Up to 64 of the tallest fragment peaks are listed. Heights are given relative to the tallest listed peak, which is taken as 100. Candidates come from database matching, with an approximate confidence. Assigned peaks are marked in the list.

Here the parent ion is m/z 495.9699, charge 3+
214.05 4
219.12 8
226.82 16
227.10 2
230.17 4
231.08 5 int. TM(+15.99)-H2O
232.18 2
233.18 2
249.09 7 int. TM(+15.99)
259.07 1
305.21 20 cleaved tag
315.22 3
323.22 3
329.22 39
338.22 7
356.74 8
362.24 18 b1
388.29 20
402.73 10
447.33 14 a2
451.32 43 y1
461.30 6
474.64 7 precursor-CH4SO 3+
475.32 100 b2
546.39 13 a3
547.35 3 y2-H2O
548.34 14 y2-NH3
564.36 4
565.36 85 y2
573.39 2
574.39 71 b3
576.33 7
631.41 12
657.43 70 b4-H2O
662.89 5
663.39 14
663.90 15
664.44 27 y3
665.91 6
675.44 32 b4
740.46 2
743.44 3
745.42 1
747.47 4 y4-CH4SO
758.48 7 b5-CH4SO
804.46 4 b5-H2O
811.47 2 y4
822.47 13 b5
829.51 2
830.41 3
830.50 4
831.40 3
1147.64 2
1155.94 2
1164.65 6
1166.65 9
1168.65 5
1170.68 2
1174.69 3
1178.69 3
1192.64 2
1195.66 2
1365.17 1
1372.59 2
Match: (+304.21)-GLVTM(+15.99)VNK(+304.21), confident
Elemental formula: C53[13C]14H118N12[15N]4O18S; Precursor mass error: -0.2 ppm; Protein match: Small ribosomal subunit protein uS15 (rpsO, Q6MMS3); Protein positions: 55-62; Taxon: Bdellovibrio bacteriovorus; Precursor neutral mass: 1484.888 Da

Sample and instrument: The sample was obtained from Bdellovibrio bacteriovorus HD100. Conditions of this sample: strain: HD100 and K-12 MG1655; material: cell pellet; genotype: wild type; medium: Ca/HEPES buffer. The protease here was trypsin. Instrument for these spectra: Orbitrap Fusion Lumos.